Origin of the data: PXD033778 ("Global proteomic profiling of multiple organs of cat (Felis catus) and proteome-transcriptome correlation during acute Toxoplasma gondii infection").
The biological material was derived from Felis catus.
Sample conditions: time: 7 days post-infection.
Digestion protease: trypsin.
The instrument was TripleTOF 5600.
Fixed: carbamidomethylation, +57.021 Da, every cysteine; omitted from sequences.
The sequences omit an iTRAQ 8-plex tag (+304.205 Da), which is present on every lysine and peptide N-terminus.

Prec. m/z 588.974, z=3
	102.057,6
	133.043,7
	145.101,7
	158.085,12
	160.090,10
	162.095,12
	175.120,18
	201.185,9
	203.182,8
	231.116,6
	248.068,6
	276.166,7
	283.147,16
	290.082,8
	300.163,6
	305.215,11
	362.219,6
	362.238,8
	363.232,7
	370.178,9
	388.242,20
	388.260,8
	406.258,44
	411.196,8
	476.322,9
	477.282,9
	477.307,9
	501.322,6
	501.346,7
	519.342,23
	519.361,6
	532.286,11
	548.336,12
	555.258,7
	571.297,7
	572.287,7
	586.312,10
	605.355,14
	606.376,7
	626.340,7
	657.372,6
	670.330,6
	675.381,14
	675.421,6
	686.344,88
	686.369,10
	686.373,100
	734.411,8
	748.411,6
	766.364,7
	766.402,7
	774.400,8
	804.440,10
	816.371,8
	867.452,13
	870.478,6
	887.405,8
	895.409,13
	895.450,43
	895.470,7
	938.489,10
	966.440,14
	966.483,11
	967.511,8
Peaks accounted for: 175.120 y1 +R, 276.166 y2 +T, 532.286 y4 +QQ, 686.369 y6 +PG, 870.478 y8 +AI, 406.258 b1 +T, 519.342 b2 +I, 606.376 b3 +S, 766.402 b4 +C, 895.450 b5 +E, 966.483 b6 +A, 571.297 y5-H2O, 572.287 y5-NH3, 867.452 a5, 938.489 a6, 411.196 PGQQ internal, 133.043 imm C(cam), 305.215 tag ion
Peptide: TISCEAIPGQQTR (secure)
Modified residues: only the fixed ones | Cleavages seen: 10 of 12 | Organism: Felis catus | Observed mass: 1763.900 Da